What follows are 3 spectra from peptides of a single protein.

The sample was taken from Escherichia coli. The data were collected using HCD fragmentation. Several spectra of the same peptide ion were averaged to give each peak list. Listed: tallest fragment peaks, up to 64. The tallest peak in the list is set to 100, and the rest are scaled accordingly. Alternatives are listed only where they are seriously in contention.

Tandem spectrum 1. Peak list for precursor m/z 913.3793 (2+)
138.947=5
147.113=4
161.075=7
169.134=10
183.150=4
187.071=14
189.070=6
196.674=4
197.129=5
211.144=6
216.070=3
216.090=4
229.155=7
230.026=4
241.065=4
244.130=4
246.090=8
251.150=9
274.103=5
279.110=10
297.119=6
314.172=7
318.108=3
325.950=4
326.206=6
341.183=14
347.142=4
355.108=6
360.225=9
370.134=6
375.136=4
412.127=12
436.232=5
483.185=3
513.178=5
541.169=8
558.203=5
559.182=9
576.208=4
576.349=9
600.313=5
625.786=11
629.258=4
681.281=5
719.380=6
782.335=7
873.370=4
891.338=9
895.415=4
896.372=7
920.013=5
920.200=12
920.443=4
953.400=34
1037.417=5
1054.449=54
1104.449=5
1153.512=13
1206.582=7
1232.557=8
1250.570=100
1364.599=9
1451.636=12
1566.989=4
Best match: GMGESNPVTGNTC(cam)D(mmts)NVK (confidence 99%)
Peak assignments: {"1250.570": "y11", "1054.449": "y9", "953.400": "y8", "187.071": "int(GE)", "1153.512": "y10", "1451.636": "y13", "625.786": "y11^2+", "169.134": "int(PV-CO)", "1364.599": "y12", "559.182": "b6-NH3", "360.225": "y3", "1232.557": "y11-H2O", "246.090": "b3", "161.075": "a2", "782.335": "y6", "229.155": "y2-NH3", "896.372": "y7", "189.070": "b2", "197.129": "int(PV)", "681.281": "y5", "274.103": "int(GES)", "558.203": "b6-H2O", "1037.417": "y9-NH3", "347.142": "a4", "147.113": "y1", "375.136": "b4", "873.370": "b9", "576.208": "b6"}

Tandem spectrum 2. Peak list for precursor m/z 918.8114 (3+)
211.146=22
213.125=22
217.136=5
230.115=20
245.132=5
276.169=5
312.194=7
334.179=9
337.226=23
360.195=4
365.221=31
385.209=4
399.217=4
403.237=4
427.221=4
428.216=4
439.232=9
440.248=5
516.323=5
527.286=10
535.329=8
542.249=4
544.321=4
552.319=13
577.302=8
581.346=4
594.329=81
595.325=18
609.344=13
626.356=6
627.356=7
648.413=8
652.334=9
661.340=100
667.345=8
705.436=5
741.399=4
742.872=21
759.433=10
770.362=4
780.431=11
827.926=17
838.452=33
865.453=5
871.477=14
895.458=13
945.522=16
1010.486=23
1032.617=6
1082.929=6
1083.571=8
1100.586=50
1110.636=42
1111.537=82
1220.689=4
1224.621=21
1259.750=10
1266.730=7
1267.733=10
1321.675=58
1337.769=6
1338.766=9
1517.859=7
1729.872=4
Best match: AQGVQLT(hexnac)AKLGYPITDDLDIYTR (confidence 99%)
Peak assignments: {"661.340": "y11^2+", "1111.537": "y9", "1321.675": "y11", "1010.486": "y8", "211.146": "int(PI)", "742.872": "y12^2+", "1224.621": "y10", "827.926": "y14^2+", "552.319": "y4", "895.458": "y7", "780.431": "y6", "439.232": "y3", "652.334": "y11-H2O^2+", "334.179": "y5^2+", "667.345": "y5", "1083.571": "b9-NH3", "312.194": "int(PIT)", "276.169": "y2", "427.221": "int(PITD)", "542.249": "int(PITDD)"}

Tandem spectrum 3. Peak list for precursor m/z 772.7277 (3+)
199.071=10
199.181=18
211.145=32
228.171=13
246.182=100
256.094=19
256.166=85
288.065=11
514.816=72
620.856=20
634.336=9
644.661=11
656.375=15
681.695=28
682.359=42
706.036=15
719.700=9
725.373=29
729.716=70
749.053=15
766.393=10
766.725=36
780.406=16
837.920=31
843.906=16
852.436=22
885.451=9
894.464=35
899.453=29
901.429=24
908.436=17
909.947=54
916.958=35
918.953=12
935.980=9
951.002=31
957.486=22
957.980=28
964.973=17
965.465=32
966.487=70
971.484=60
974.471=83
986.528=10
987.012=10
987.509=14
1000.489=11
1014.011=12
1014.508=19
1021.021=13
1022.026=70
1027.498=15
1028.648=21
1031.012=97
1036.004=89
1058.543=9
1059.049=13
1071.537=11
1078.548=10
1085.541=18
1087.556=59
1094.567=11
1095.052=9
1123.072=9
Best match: AALIDC(gsh)LAPDRRVEIEVK (confidence 99%)
Peak assignments: {"246.182": "y2", "1031.012": "y15^2+", "1036.004": "b16^2+", "256.166": "b3", "974.471": "y14^2+", "514.816": "y8^2+", "971.484": "b15^2+", "1087.556": "y16^2+", "766.725": "p-H2O^3+", "916.958": "y13^2+", "965.465": "y14-H2O^2+", "725.373": "y16^3+", "620.856": "y10^2+", "1085.541": "b17^2+", "908.436": "y13-NH3^2+", "749.053": "y17^3+", "1027.498": "b16-NH3^2+", "656.375": "y11^2+", "228.171": "a3", "1078.548": "y16-H2O^2+", "1123.072": "y17^2+"}

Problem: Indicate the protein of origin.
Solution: Outer membrane protein A (ompA, P0A910).

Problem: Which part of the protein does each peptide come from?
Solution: AQGVQLTAKLGYPITDDLDIYTR (95-117), GMGESNPVTGNTCDNVK (299-315), AALIDCLAPDRRVEIEVK (318-335).

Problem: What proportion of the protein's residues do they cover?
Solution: In residues: 58 of 346, or 17%.